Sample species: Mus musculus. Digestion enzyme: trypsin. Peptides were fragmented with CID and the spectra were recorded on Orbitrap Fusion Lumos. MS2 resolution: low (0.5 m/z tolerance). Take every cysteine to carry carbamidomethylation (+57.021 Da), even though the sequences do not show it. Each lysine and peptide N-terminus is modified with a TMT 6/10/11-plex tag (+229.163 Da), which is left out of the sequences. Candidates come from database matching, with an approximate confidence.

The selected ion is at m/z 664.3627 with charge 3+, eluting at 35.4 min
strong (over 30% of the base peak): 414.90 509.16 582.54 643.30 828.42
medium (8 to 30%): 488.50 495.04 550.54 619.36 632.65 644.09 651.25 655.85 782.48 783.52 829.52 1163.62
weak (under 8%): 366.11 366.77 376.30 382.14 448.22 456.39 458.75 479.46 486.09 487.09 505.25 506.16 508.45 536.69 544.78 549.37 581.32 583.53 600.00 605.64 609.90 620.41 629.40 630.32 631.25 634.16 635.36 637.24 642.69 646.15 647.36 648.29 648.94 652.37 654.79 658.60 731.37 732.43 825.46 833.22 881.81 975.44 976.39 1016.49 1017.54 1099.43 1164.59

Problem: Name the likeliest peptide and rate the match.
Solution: ILYYPHM(ox)PPEEK
Confidence: 99%
Alternative assignments: none

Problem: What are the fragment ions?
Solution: 376.30: y1 | 414.90: y5++ | 456.39: b2 | 488.50: y6++ | 505.25: y2 | 509.16: b6++ | 550.54: y11+++ | 582.54: b7++ | 619.36: b3 | 620.41: b3 13C | 731.37: y4 | 732.43: y4 13C | 782.48: b4 | 828.42: y5 | 829.52: y5 13C | 975.44: y6 | 1016.49: b6 | 1163.62: b7 | 1164.59: b7 13C